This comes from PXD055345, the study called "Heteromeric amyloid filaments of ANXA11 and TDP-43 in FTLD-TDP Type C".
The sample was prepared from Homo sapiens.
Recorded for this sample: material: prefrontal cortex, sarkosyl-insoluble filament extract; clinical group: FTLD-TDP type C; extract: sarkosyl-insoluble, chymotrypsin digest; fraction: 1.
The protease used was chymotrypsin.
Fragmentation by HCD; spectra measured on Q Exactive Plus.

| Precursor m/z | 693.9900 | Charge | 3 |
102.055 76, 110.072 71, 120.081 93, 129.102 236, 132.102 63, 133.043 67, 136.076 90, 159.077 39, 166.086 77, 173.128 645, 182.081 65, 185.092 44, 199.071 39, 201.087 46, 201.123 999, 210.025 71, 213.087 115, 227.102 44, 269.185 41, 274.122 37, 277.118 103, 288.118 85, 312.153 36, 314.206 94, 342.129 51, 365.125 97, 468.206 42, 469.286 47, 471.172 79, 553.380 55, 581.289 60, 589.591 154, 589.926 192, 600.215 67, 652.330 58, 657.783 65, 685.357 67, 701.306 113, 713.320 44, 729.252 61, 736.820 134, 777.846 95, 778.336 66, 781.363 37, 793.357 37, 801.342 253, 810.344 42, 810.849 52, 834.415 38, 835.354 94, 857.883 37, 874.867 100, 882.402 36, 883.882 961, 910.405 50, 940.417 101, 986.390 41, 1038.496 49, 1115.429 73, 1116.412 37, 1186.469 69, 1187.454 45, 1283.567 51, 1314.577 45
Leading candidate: SLIPDEEEEKEEAKSAEF, probability 0.99
PTMs: none
Molecular formula: C89H138N20O37
Error: -2.4 ppm
Bond coverage: 11 of 17
Source protein: Zinc finger CCHC domain-containing protein 17 (ZCCHC17, Q9NP64)
Residues: 156-173
Measured neutral mass: 2078.948 Da
Order not shown by the fragments: S1-L2, K14-E17
Fragment matches:
102.055 76 "immonium E", 110.072 71 "?", 120.081 93 "immonium F", 129.102 236 "?", 132.102 63 "?", 133.043 67 "?", 136.076 90 "?", 159.077 39 "internal-SA", 166.086 77 "y1", 173.128 645 "a2", 182.081 65 "?", 185.092 44 "internal-PD-CO", 199.071 39 "?", 201.087 46 "internal-EA", 201.123 999 "b2", 210.025 71 "?", 213.087 115 "internal-PD", 227.102 44 "?", 269.185 41 "?", 274.122 37 "?", 277.118 103 "y2-H2O", 288.118 85 "internal-SAE", 312.153 36 "?", 314.206 94 "b3", 342.129 51 "internal-PDE", 365.125 97 "?", 468.206 42 "?", 469.286 47 "?", 471.172 79 "internal-PDEE", 553.380 55 "?", 581.289 60 "y5", 589.591 154 "y15+++", 589.926 192 "y15+++ isotope", 600.215 67 "internal-PDEEE", 652.330 58 "y6", 657.783 65 "?", 685.357 67 "?", 701.306 113 "?", 713.320 44 "y12++", 729.252 61 "internal-PDEEEE", 736.820 134 "?", 777.846 95 "y13++", 778.336 66 "?", 781.363 37 "y7", 793.357 37 "?", 801.342 253 "?", 810.344 42 "?", 810.849 52 "?", 834.415 38 "?", 835.354 94 "y14++", 857.883 37 "?", 874.867 100 "y15-H2O++", 882.402 36 "?", 883.882 961 "y15++", 910.405 50 "y8", 940.417 101 "y16++", 986.390 41 "?", 1038.496 49 "y9", 1115.429 73 "?", 1116.412 37 "?", 1186.469 69 "?", 1187.454 45 "?", 1283.567 51 "?", 1314.577 45 "?"